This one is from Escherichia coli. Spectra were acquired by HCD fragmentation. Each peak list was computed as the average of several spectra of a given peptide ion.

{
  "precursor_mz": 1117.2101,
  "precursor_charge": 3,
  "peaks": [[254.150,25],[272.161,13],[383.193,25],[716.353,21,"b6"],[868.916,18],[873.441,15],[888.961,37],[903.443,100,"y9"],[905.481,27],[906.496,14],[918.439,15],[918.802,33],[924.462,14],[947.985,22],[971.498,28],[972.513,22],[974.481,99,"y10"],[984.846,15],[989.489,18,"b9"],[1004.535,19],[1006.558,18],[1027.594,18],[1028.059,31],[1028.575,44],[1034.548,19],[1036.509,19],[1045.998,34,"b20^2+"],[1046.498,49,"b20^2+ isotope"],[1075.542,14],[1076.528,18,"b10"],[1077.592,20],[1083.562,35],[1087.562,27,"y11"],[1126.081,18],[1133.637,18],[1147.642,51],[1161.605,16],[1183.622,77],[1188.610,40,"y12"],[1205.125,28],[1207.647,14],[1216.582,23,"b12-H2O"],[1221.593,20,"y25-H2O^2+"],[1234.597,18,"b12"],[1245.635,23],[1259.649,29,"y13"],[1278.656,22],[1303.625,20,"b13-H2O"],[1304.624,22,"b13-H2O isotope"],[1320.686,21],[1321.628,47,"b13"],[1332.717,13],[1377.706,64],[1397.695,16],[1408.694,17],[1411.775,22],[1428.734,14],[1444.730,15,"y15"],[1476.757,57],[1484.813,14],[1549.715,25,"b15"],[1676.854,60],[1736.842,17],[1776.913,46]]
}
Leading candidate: Q(-17.03)APHWLSSVSSASPMWVANAATIAPSADTLDGK, probability 90%
Modifications: cyclisation to pyroglutamate on Q1
Chemical formula: C148H225N39O48S
Theoretical neutral mass: 3348.6085 Da
Intensity explained: 34%
Species: Escherichia coli
Order not shown by the fragments: Q1-L6, S7-V9, S11-A12, P14-M15, W16-A18, N19-A20, P25-K33